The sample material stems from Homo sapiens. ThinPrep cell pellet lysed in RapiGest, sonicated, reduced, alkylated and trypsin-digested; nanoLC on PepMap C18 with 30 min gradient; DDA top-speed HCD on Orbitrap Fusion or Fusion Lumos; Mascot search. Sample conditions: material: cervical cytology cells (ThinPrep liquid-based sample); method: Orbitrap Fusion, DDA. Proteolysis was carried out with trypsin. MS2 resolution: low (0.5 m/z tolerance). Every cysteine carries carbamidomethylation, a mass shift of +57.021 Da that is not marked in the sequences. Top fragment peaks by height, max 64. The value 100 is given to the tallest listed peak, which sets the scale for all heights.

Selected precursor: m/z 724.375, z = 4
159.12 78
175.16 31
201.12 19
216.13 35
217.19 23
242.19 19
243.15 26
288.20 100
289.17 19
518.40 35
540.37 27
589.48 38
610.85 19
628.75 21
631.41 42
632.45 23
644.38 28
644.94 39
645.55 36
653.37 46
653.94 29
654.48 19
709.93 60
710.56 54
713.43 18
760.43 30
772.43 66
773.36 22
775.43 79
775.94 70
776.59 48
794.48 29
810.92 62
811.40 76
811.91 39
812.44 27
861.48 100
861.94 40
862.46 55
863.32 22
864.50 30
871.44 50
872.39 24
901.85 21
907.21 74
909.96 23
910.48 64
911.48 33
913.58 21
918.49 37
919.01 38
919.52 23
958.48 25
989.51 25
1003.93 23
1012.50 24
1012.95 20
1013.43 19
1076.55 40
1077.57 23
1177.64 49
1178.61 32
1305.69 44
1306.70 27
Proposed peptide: SAELNKEVSTNTAMIQTSKTEITELR, 0.99
PTMs: none
Calculated monoisotopic mass: 2893.4703 Da
Share of listed intensity explained: 54%
Backbone bonds with an ion: 21 of 25
Source protein: Keratin, type I cytoskeletal 13 (KRT13, P13646)
Protein positions: 300-325
Species: Homo sapiens
Measured neutral mass: 2893.471 Da
Peak annotations:
b2+ 159.12
y1+ 175.16
b4++ 201.12
y2+ 288.20
y4+ 518.40
y10++ 589.48
y5+ 631.41
y5+ isotope 632.45
y11++ 653.37
y12++ 709.93
y6+ 760.43
b7+ 772.43
b7+ isotope 773.36
y13++ 775.43
y21+++ 794.48
y14++ 811.40
y7+ 861.48
y15++ 861.94
b8+ 871.44
b8+ isotope 872.39
y16++ 918.49
b9+ 958.48
y8+ 989.51
y18++ 1012.50
y9+ 1076.55
y9+ isotope 1077.57
y10+ 1177.64
y10+ isotope 1178.61
y11+ 1305.69
y11+ isotope 1306.70